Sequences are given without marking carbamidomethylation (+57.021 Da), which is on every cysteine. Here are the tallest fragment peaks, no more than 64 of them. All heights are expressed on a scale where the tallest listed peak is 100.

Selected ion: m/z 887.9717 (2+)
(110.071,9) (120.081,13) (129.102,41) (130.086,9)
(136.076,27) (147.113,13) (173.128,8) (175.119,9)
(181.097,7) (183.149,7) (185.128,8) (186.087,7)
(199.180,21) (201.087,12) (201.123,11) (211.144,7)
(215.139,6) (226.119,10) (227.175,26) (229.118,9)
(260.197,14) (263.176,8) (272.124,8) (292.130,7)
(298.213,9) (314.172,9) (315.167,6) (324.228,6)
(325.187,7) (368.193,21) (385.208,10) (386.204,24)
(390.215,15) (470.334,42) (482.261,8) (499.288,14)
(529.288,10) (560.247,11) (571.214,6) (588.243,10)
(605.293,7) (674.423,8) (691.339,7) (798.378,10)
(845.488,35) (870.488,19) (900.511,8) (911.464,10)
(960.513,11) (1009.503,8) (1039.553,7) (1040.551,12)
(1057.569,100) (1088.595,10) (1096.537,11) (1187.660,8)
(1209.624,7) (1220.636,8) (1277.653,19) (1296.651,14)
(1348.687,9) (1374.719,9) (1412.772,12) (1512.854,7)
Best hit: LLAEAGYPN(+0.98)GNGFPILK (good); or LLAEAGYPNGN(+0.98)GFPILK (speculative)
The fragments leave the site open.
PTMs: deamidation on N9
Calculated monoisotopic mass: 1773.9301 Da
Precursor error: -0.7 ppm
Matched intensity: 60%
Residues the ladder does not order: G10-N11, G12-F13, P14-I15
Annotated peaks (top candidate):
m/z 120.081: imm. F
m/z 129.102: y1-H2O
m/z 130.086: y1-NH3
m/z 136.076: imm. Y
m/z 147.113: y1
m/z 183.149: internal-PI-CO
m/z 185.128: internal-LA
m/z 199.180: a2
m/z 201.087: internal-AE
m/z 211.144: internal-PI
m/z 227.175: b2
m/z 260.197: y2
m/z 272.124: internal-AEA
m/z 292.130: internal-AGY
m/z 298.213: b3
m/z 314.172: internal-LAE
m/z 324.228: internal-PIL
m/z 385.208: internal-LAEA
m/z 470.334: y4
m/z 529.288: y10++
m/z 588.243: internal-PN(+0.98)GNGF
m/z 674.423: y6
m/z 845.488: y8
m/z 960.513: y9
m/z 1040.551: y10-NH3
m/z 1057.569: y10
m/z 1220.636: y11
m/z 1277.653: y12
m/z 1348.687: y13

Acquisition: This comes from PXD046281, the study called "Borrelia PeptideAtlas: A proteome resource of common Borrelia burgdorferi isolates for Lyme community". The biological source of the sample is Borreliella burgdorferi. Experimental condition: run type: fraction series; strain: B31-5A4; extract: total proteome, high pH reversed-phase fractionation; fraction: fraction 9.